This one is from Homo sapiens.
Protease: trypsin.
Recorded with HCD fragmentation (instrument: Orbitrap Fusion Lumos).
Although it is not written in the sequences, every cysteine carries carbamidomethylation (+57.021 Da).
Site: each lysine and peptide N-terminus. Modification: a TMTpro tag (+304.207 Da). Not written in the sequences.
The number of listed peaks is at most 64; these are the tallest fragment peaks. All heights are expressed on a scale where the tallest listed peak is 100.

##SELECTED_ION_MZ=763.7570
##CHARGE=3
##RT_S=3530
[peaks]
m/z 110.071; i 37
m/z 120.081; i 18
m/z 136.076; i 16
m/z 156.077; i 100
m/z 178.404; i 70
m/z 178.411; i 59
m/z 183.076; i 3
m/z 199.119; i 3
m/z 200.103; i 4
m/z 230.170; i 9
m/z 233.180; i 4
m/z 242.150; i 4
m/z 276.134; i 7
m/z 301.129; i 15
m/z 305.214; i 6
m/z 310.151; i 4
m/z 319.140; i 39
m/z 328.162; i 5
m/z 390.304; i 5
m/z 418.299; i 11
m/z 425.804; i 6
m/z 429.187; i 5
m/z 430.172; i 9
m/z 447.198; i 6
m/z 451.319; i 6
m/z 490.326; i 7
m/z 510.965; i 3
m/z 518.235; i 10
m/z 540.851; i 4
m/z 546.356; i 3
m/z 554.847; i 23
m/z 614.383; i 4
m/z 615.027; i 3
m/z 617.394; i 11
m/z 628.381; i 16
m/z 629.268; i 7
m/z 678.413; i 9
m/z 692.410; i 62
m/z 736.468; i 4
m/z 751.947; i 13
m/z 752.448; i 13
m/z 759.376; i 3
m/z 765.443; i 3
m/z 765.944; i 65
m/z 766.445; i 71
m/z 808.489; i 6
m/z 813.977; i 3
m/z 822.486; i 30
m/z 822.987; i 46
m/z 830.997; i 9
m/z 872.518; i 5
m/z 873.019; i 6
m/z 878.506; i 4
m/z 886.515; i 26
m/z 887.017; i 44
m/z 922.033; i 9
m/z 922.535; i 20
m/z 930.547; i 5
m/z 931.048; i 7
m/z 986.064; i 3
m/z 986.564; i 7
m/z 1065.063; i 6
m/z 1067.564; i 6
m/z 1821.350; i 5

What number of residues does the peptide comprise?
It contains 13 residues.

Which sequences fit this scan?
IKEEFQFLQAQYH
Posterior probability: 99%

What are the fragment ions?
110.071	immonium H
120.081	immonium F
136.076	immonium Y
156.077	y1+
200.103	int(QA)
242.150	int(LQ)
276.134	int(FQ)
301.129	y2-H2O+
305.214	intact tag
319.140	y2+
328.162	int(QAQ)
390.304	a1+
418.299	b1+
425.804	b2++
429.187	y3-H2O+
430.172	y3-NH3+
447.198	y3+
490.326	b3++
518.235	y4+
554.847	b4++
628.381	b5++
629.268	y5-NH3+
692.410	b6++
759.376	y6+
765.944	b7++
766.445	b7++ iso1
813.977	b8-NH3++
822.486	b8++
822.987	b8++ iso1
886.515	b9++
887.017	b9++ iso1
922.033	b10++
922.535	b10++ iso1
986.064	b11++
986.564	b11++ iso1